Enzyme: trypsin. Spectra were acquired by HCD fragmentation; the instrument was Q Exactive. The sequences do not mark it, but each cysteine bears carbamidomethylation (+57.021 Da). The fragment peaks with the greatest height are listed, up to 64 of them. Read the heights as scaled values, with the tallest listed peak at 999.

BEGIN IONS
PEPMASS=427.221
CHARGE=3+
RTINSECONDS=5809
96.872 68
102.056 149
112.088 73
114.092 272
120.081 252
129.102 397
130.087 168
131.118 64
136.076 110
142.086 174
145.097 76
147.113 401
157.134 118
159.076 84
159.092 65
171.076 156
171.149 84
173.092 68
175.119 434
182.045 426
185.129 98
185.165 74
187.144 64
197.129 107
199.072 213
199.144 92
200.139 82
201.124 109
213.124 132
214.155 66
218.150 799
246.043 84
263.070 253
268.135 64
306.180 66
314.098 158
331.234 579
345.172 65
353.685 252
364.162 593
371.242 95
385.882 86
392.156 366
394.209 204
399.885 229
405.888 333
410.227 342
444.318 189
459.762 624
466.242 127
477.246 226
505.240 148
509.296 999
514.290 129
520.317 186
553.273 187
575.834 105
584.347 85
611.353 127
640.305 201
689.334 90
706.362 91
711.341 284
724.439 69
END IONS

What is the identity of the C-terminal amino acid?
Residue: arginine (R).

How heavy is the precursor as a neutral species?
Mass (neutral) 1278.641 Da, computed as (m/z − 1.00728) × 3.

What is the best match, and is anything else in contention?
DM(+15.99)VVLPYRDR
Match probability: 0.98

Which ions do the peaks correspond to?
{"y1": 175.12, "y5": 706.36, "y5^2+": 353.69, "y6^2+": 410.23, "y7^2+": 459.76, "y8^2+": 509.30, "b2": 263.07, "b9^2+": 553.27, "y5-NH3": 689.33, "y5-NH3^2+": 345.17, "b2-CH4SO": 199.07, "precursor-CH4SO^3+": 405.89, "imm R-NH3": 112.09, "imm Y": 136.08}